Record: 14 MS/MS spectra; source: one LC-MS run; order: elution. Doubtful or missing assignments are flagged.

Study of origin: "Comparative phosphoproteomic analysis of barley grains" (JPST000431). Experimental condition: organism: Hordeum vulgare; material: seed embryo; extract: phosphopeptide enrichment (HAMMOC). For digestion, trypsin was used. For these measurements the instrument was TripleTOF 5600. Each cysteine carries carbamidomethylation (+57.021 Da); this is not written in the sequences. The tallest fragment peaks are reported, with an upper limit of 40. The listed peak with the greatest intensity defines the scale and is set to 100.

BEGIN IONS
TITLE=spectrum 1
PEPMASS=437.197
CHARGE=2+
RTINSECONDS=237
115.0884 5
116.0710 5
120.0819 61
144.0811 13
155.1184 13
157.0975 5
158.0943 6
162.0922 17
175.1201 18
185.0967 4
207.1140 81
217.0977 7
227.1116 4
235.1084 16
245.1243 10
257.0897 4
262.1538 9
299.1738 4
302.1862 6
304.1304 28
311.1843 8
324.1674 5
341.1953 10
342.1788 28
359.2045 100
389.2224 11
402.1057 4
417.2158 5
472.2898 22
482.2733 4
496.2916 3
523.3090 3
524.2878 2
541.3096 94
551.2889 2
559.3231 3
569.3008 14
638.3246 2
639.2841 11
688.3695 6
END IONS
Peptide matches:
#1 SFS[Phospho]IPSR (99%)
Mods: phosphorylation on S3 | Monoisotopic mass: 872.3793 Da
Peaks accounted for: 175.1201 = y1 +R; 262.1538 = y2 +S; 359.2045 = y3 +P; 472.2898 = y4 +I; 639.2841 = y5 +S[Phospho]; 235.1084 = b2 +SF; 402.1057 = b3 +S[Phospho]; 158.0943 = y1-NH3; 245.1243 = y2-NH3; 341.1953 = y3-H2O; 342.1788 = y3-NH3; 541.3096 = y5-H3PO4; 688.3695 = y6-H3PO4; 217.0977 = b2-H2O; 304.1304 = b3-H3PO4; 417.2158 = b4-H3PO4; 207.1140 = a2; 120.0819 = imm(F)

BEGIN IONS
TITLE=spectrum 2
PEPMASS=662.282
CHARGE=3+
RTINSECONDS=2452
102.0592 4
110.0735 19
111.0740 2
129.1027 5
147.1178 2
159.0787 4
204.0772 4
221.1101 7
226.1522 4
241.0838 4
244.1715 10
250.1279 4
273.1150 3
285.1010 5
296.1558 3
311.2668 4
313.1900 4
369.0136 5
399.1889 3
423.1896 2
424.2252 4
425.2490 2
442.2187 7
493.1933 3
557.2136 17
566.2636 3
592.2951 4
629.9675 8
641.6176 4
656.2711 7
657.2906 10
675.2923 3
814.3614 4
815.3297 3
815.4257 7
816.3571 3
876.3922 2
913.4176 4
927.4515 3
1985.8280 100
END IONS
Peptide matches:
#1 HM[Oxidation]TNGVTGEESSAKES[Phospho]PK (85%)
Mods: oxidation on M2 and phosphorylation on S16 | Monoisotopic mass: 1983.8245 Da
Peaks accounted for: 913.4176 = y8; 285.1010 = b2 +HM[Oxidation]; 557.2136 = b5 +TNG; 656.2711 = b6 +V; 814.3614 = b8 +TG; 129.1027 = y1-H2O; 313.1900 = y3-H3PO4; 815.4257 = y8-H3PO4; 110.0735 = imm(H)

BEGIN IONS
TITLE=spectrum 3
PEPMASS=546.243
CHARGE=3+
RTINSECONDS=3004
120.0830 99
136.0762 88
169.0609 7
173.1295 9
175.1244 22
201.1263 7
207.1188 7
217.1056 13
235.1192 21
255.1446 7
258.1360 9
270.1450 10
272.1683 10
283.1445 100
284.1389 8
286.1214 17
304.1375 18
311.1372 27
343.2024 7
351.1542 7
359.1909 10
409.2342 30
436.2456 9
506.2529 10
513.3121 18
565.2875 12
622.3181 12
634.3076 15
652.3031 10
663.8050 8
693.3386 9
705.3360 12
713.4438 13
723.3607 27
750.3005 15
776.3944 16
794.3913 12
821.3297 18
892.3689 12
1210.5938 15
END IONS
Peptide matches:
#1 YFFSSLAASSS[Phospho]PHR (80%)
#2 YFFSSLAASS[Phospho]SPHR (10%)
Peaks accounted for (first sequence): 409.2342 = y3 +PHR; 750.3005 = y6 +SSS[Phospho]; 821.3297 = y7 +A; 892.3689 = y8 +A; 663.8050 = y12++; 311.1372 = b2 +YF; 565.2875 = y5-H3PO4; 723.3607 = y7-H3PO4; 794.3913 = y8-H3PO4; 283.1445 = a2; 173.1295 = int(SL-CO); 201.1263 = int(SL); 235.1192 = int(PH); 343.2024 = int(SLAA); 120.0830 = imm(F); 136.0762 = imm(Y)

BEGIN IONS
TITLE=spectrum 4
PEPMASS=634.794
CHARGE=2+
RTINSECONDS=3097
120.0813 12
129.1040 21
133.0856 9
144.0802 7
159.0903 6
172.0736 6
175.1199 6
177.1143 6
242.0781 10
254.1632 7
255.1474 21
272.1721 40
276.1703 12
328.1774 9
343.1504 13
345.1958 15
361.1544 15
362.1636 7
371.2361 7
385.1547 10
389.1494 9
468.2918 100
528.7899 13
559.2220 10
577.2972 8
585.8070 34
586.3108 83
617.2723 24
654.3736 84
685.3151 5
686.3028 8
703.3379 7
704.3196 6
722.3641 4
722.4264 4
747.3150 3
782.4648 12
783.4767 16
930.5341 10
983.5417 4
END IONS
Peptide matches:
#1 DGS[Phospho]FKWPVPR (99%)
Mods: phosphorylation on S3 | Monoisotopic mass: 1267.5751 Da
Peaks accounted for: 175.1199 = y1 +R; 272.1721 = y2 +P; 371.2361 = y3 +V; 468.2918 = y4 +P; 654.3736 = y5 +W; 782.4648 = y6 +K; 254.1632 = y2-H2O; 255.1474 = y2-NH3; 242.0781 = b3-H3PO4; 389.1494 = b4-H3PO4; 585.8070 = precursor-H3PO4++; 276.1703 = int(FK); 120.0813 = imm(F); 159.0903 = imm(W)

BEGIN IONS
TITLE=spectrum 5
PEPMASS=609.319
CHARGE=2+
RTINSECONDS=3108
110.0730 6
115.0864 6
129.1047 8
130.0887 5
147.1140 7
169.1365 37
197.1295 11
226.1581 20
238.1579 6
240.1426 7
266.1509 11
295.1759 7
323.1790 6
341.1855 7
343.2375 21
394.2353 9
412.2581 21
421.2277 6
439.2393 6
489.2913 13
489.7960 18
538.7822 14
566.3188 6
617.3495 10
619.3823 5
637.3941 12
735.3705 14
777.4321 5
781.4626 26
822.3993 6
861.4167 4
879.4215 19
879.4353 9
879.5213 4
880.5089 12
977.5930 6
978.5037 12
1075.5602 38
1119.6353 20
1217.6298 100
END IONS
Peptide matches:
#1 AAPVGSPKS[Phospho]PVK (99%)
Mods: phosphorylation on S9 | Monoisotopic mass: 1216.6217 Da
Peaks accounted for: 147.1140 = y1 +K; 343.2375 = y3 +PV; 735.3705 = y6 +PKS[Phospho]; 822.3993 = y7 +S; 879.4353 = y8 +G; 978.5037 = y9 +V; 1075.5602 = y10 +P; 130.0887 = y1-NH3; 412.2581 = y4-H3PO4; 637.3941 = y6-H3PO4; 781.4626 = y8-H3PO4; 861.4167 = y8-H2O; 880.5089 = y9-H3PO4; 977.5930 = y10-H3PO4; 489.2913 = y10-H3PO4++; 777.4321 = b9-H3PO4; 115.0864 = a2; 1217.6298 = precursor; 341.1855 = int(PVGS)

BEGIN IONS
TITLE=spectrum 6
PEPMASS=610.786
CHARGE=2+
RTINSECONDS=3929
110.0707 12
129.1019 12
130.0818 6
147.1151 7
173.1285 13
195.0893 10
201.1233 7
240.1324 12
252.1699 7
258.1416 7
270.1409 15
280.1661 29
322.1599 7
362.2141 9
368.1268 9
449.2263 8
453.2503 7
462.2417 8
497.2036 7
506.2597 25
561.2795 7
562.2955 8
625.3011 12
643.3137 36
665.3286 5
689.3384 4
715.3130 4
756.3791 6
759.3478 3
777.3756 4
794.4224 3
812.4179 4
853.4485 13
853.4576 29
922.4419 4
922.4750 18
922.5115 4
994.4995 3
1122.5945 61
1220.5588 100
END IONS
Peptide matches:
#1 SLS[Phospho]PLHGSSQK (99%)
Mods: phosphorylation on S3 | Monoisotopic mass: 1219.5598 Da
Peaks accounted for: 147.1151 = y1 +K; 506.2597 = y5; 643.3137 = y6 +H; 322.1599 = y6++; 853.4485 = y8 +PL; 201.1233 = b2 +SL; 368.1268 = b3 +S[Phospho]; 715.3130 = b6 +PLH; 129.1019 = y1-H2O; 258.1416 = y2-NH3; 625.3011 = y6-H2O; 922.4750 = y9-H3PO4; 270.1409 = b3-H3PO4; 173.1285 = a2; 1220.5588 = precursor; 110.0707 = imm(H)

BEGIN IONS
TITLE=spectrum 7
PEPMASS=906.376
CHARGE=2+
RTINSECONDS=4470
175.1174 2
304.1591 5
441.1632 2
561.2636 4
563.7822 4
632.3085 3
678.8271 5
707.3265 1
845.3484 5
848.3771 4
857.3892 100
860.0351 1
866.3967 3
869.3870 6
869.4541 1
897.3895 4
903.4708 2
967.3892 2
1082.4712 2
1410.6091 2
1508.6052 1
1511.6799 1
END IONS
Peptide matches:
#1 [Acetyl]-AEDTETRPAS[Phospho]AGAEER (90%)
Mods: acetylation on the N-terminus and phosphorylation on S10 | Monoisotopic mass: 1810.7371 Da
Peaks accounted for: 175.1174 = y1 +R; 304.1591 = y2 +E; 561.2636 = y5 +GAE; 632.3085 = y6 +A; 967.3892 = y9 +PAS[Phospho]; 845.3484 = b7; 1508.6052 = b14; 563.7822 = y11-H3PO4++; 678.8271 = y13-H3PO4++; 441.1632 = b4-H2O; 1082.4712 = b10-H3PO4; 1410.6091 = b14-H3PO4; 857.3892 = precursor-H3PO4++

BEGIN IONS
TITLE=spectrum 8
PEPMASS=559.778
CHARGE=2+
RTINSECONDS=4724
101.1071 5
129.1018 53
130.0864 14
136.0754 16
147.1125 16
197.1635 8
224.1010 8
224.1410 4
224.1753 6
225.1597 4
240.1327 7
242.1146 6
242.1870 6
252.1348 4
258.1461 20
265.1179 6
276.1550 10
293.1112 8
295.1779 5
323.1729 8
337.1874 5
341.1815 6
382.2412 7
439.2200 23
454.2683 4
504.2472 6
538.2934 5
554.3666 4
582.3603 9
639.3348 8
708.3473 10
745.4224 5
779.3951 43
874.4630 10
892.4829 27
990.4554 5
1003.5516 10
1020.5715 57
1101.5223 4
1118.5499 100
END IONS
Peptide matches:
#1 KLAS[Phospho]TVYEK (98%)
Mods: phosphorylation on S4 | Monoisotopic mass: 1117.5420 Da
Peaks accounted for: 147.1125 = y1 +K; 276.1550 = y2 +E; 439.2200 = y3 +Y; 538.2934 = y4 +V; 639.3348 = y5 +T; 990.4554 = y8 +LAS[Phospho]; 242.1870 = b2 +KL; 129.1018 = y1-H2O; 130.0864 = y1-NH3; 258.1461 = y2-H2O; 779.3951 = y7-H3PO4; 892.4829 = y8-H3PO4; 224.1753 = b2-H2O; 225.1597 = b2-NH3; 382.2412 = b4-H3PO4; 582.3603 = b6-H3PO4; 745.4224 = b7-H3PO4; 874.4630 = b8-H3PO4; 101.1071 = a1; 1118.5499 = precursor; 265.1179 = int(YE-CO); 293.1112 = int(YE); 136.0754 = imm(Y)

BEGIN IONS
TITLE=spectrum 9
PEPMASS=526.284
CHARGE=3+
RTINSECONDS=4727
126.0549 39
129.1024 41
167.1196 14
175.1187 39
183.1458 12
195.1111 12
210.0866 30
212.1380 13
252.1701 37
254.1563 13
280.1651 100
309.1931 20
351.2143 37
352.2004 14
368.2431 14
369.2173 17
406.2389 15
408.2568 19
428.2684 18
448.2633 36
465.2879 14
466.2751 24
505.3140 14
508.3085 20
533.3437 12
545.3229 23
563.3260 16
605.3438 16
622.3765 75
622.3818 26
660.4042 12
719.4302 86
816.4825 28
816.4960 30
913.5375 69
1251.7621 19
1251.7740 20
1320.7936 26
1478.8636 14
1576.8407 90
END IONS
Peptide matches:
#1 ASS[Phospho]PLKPPPPPPRR (75%)
#2 AS[Phospho]SPLKPPPPPPRR (25%)
Peaks accounted for (first sequence): 175.1187 = y1 +R; 428.2684 = y3 +PR; 622.3765 = y5 +PP; 719.4302 = y6 +P; 816.4825 = y7 +P; 913.5375 = y8 +P; 1251.7740 = y11 +PLK; 1320.7936 = y12-H3PO4; 1576.8407 = precursor; 351.2143 = int(PPR); 448.2633 = int(PPPR); 533.3437 = int(PLKPP); 545.3229 = int(PPPPR)

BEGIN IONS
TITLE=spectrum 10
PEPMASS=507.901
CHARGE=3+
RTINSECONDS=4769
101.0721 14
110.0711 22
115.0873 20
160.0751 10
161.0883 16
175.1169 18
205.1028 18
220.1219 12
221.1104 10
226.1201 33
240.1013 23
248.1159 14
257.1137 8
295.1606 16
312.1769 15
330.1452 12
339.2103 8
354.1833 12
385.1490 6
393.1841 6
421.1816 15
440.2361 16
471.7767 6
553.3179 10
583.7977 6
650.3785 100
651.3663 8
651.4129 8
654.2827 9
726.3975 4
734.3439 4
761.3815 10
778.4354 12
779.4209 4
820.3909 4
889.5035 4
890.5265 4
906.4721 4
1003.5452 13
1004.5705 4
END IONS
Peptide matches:
#1 TS[Phospho]SYPQQPLQHR (40%)
#2 TSS[Phospho]YPQQPLQHR (30%)
#3 T[Phospho]SSYPQQPLQHR (25%)
Peaks accounted for (first sequence): 175.1169 = y1 +R; 312.1769 = y2 +H; 440.2361 = y3 +Q; 553.3179 = y4 +L; 650.3785 = y5 +P; 778.4354 = y6 +Q; 1003.5452 = y8 +PQ; 583.7977 = y9++ +Y; 101.0721 = imm(Q); 110.0711 = imm(H)

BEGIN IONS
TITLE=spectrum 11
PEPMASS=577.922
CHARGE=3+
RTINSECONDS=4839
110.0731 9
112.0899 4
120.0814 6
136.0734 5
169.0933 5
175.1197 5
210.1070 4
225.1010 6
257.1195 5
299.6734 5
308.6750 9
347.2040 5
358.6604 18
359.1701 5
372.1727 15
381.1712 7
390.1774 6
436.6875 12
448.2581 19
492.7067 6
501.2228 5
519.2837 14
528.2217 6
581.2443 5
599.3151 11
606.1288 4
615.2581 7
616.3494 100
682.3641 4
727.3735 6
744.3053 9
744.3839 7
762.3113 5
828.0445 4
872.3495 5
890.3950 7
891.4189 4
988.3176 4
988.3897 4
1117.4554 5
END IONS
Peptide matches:
#1 YAHSS[Phospho]SFQQPATATR (40%)
#2 YAHSSS[Phospho]FQQPATATR (35%)
#3 YAHS[Phospho]SSFQQPATATR (25%)
Peaks accounted for (first sequence): 175.1197 = y1 +R; 347.2040 = y3 +AT; 448.2581 = y4 +T; 519.2837 = y5 +A; 616.3494 = y6 +P; 308.6750 = y6++; 372.1727 = b3 +YAH; 599.3151 = y6-NH3; 299.6734 = y6-H2O++; 727.3735 = y7-NH3; 528.2217 = b5-H3PO4; 615.2581 = b6-H3PO4; 762.3113 = b7-H3PO4; 890.3950 = b8-H3PO4; 225.1010 = int(HS); 110.0731 = imm(H); 120.0814 = imm(F); 136.0734 = imm(Y)

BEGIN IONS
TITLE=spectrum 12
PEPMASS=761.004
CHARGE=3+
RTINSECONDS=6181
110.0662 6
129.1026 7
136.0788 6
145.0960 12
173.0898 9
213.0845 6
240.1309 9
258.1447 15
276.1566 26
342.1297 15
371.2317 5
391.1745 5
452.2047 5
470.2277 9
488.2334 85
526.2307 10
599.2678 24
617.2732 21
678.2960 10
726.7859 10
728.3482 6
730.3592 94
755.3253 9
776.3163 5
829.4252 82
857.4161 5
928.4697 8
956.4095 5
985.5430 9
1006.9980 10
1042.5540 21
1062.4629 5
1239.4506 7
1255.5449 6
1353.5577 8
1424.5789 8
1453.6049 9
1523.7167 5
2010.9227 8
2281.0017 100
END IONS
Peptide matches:
#1 ATGS[Phospho]GNERAEGEGGVVIEPDEK (85%)
Mods: phosphorylation on S4 | Monoisotopic mass: 2279.9907 Da
Peaks accounted for: 276.1566 = y2 +EK; 391.1745 = y3 +D; 488.2334 = y4 +P; 617.2732 = y5 +E; 730.3592 = y6 +I; 829.4252 = y7 +V; 1042.5540 = y10 +GGV; 857.4161 = y16++; 173.0898 = b2 +AT; 1239.4506 = b12; 726.7859 = b15++ +GGV; 776.3163 = b16++ +V; 129.1026 = y1-H2O; 258.1447 = y2-H2O; 470.2277 = y4-H2O; 599.2678 = y5-H2O; 2010.9227 = y20-H3PO4; 1255.5449 = b14-H3PO4; 145.0960 = a2; 728.3482 = precursor-H3PO4+++; 755.3253 = precursor-NH3+++; 213.0845 = int(PD); 342.1297 = int(EPD)

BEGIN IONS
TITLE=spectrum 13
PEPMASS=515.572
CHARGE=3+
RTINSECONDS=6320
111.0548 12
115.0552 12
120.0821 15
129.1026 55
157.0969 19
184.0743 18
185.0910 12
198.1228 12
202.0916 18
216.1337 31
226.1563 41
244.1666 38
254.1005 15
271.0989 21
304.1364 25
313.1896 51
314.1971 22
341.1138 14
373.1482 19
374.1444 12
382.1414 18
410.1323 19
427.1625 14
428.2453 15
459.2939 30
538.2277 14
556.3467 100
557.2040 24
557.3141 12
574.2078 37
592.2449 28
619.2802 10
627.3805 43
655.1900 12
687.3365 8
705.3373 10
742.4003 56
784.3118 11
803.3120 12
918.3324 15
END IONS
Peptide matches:
#1 S[Phospho]NSSSFLDAPSKPK (95%)
Mods: phosphorylation on S1 | Monoisotopic mass: 1543.6920 Da
Peaks accounted for: 244.1666 = y2 +PK; 459.2939 = y4 +SK; 556.3467 = y5 +P; 627.3805 = y6 +A; 314.1971 = y6++; 742.4003 = y7 +D; 428.2453 = y8++ +L; 803.3120 = b7; 918.3324 = b8 +D; 129.1026 = y1-H2O; 226.1563 = y2-H2O; 184.0743 = b2-H3PO4; 271.0989 = b3-H3PO4; 592.2449 = b6-H3PO4; 157.0969 = int(PS-CO); 185.0910 = int(PS); 198.1228 = int(SK-H2O); 216.1337 = int(SK); 313.1896 = int(PSK); 120.0821 = imm(F)

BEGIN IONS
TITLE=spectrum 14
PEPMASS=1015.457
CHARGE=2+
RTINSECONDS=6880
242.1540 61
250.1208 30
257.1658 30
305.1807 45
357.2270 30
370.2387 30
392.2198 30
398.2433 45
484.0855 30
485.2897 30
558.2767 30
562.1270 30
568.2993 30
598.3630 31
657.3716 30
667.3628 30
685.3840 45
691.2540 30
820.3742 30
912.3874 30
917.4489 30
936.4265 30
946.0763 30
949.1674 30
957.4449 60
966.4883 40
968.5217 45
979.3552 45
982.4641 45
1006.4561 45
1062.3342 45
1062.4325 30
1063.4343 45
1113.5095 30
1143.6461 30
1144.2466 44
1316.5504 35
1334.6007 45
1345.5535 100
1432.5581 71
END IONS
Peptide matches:
#1 LQGVSISPADGSSSS[Phospho]GGASASK (30%)
#2 LQGVSISPADGSSS[Phospho]SGGASASK (30%)
#3 LQGVSISPADGSS[Phospho]SSGGASASK (15%)
#4 LQGVSISPADGS[Phospho]SSSGGASASK (10%)
Peaks accounted for (first sequence): 305.1807 = y3 +ASK; 392.2198 = y4 +S; 1062.4325 = y12; 1345.5535 = y15 +PAD; 1432.5581 = y16 +S; 242.1540 = b2 +LQ; 398.2433 = b4 +GV; 598.3630 = b6 +SI; 685.3840 = b7 +S; 968.5217 = b10 +PAD; 820.3742 = y10-H3PO4; 1334.6007 = y16-H3PO4; 966.4883 = precursor-H3PO4++; 1006.4561 = precursor-H2O++